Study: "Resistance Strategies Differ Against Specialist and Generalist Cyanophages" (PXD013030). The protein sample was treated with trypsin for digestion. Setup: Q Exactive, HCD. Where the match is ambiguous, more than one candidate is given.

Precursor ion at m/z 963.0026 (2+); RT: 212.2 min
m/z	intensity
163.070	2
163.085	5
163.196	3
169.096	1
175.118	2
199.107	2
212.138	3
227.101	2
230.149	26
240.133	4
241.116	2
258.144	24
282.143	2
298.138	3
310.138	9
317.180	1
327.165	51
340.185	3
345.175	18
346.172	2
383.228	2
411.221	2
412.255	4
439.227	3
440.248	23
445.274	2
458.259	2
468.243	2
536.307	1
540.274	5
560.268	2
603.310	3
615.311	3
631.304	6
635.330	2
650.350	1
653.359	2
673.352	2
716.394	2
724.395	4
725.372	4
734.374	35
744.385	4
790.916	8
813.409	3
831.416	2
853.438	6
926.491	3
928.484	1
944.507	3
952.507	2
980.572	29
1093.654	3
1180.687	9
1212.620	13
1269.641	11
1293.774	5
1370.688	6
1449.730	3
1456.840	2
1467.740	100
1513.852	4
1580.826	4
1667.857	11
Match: (+57.02)-SLSLPTGPYVEALTYTR
Chance of being right: 0.70
Lower-ranked matches: none in contention
Neutral mass: 1923.991 Da
Peak identities: y1 175.118; PT internal 199.107; a2 230.149; b2-H2O 240.133; b2 258.144; a3 317.180; b3-H2O 327.165; b3 345.175; y3 439.227; b4-H2O 440.248; b4 458.259; y8-NH3 2+ 468.243; y4 540.274; PYVEA internal 560.268; PTGPYV internal 615.311; y11 2+ 635.330; y5 653.359; PYVEAL internal 673.352; y6 724.395; y13-H2O 2+ 725.372; y13 2+ 734.374; y14 2+ 790.916; y7 853.438; y8 952.507; y10 1212.620; y11 1269.641; y12 1370.688; y13-H2O 1449.730; y13 1467.740; y14 1580.826; y15 1667.857